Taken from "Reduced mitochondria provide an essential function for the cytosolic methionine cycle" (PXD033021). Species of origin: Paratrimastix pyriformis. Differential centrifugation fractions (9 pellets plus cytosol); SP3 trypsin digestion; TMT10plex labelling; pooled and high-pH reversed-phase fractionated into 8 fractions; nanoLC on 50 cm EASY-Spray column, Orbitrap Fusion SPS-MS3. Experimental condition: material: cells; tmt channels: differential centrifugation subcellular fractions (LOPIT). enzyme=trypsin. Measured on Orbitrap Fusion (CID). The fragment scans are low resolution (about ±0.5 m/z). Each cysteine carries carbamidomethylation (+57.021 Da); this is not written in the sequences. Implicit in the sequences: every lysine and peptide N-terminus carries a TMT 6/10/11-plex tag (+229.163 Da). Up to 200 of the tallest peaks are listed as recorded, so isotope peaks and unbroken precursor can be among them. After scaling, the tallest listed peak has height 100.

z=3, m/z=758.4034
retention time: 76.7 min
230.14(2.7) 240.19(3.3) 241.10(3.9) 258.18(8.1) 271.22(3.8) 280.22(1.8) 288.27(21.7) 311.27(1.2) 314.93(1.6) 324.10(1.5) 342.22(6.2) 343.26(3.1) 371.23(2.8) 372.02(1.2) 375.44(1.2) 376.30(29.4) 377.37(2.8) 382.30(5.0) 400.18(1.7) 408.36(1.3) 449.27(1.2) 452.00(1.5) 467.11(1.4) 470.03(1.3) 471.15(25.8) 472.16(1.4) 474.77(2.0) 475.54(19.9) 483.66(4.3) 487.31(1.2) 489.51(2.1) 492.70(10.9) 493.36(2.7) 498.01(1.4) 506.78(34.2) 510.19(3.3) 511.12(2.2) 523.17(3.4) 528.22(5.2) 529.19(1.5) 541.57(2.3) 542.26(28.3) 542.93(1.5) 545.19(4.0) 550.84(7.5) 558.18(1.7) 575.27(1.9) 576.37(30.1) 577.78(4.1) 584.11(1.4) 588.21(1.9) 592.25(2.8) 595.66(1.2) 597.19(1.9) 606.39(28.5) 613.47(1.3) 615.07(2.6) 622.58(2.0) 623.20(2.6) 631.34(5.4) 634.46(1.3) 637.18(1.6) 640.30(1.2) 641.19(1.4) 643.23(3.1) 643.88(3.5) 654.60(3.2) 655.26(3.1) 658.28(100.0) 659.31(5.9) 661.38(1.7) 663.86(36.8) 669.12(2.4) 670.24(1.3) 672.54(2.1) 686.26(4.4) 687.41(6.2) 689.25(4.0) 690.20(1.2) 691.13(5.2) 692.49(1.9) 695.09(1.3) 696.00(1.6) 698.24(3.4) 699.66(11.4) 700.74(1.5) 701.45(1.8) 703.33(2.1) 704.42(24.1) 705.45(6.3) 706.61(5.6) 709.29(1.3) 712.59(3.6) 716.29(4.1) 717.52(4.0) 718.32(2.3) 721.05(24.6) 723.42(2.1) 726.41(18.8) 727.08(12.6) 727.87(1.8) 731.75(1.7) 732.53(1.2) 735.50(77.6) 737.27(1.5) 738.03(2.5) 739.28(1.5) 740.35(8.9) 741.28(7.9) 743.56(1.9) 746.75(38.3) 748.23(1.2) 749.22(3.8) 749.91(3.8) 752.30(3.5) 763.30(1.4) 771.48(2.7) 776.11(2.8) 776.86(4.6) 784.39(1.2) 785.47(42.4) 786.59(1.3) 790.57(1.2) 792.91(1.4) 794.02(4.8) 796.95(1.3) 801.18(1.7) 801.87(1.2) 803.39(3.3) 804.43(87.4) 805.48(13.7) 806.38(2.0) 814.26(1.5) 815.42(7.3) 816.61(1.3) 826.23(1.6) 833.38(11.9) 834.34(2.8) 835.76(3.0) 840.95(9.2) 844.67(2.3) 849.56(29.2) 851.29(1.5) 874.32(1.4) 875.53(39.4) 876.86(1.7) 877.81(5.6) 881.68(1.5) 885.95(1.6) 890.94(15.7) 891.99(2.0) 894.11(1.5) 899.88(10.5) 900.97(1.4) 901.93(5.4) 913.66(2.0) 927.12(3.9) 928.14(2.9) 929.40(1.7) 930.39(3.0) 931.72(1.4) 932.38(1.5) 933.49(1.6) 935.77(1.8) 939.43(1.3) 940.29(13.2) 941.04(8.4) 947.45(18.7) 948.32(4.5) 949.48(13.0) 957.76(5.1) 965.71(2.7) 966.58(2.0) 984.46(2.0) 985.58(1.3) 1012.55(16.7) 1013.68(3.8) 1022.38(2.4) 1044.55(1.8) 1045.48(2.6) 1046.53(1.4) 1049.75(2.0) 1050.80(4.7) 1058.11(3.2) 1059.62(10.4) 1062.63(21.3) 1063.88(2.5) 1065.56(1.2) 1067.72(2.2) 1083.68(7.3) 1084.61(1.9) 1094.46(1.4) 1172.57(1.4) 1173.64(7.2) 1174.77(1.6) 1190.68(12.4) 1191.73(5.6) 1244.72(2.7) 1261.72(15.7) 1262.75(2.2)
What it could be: {"LQAFDAHAQDNEQTVK": "confident"}
Modified residues: only the fixed ones
Molecular formula: C93[13C]8H159N25[15N]2O32
Monoisotopic mass: 2272.1854 Da
Precursor error: +1.3 ppm
Intensity explained: 54%
Backbone bonds with an ion: 12 of 15
Protein: 26S proteasome non-ATPase regulatory subunit 14 (PAPYR_7164, A0ABQ8UG51)
Location: 406-421
Species: Paratrimastix pyriformis
Peak labels:
804.43  b5
735.50  y11^2
785.47  b12^2
875.53  b6
663.86  b10^2
506.78  b7^2
576.37  y3
376.30  y1
849.56  b13^2
606.39  b9^2
542.26  b3 or b8^2
471.15  b2
721.05  b11^2
704.42  y4
1062.63  y7
475.54  y2
726.41  y11-18^2
947.45  y6
1012.55  b7
890.94  b14-18^2
1261.72  y9
805.48  b5+i
949.48  b15^2
1190.68  y8
833.38  y5
899.88  b14^2
1083.68  b8
705.45  y4+i
1191.73  y8+i
948.32  y6+i
1013.68  b7+i
377.37  y1+i
834.34  y5+i
1262.75  y9+i
1084.61  b8+i
472.16  b2+i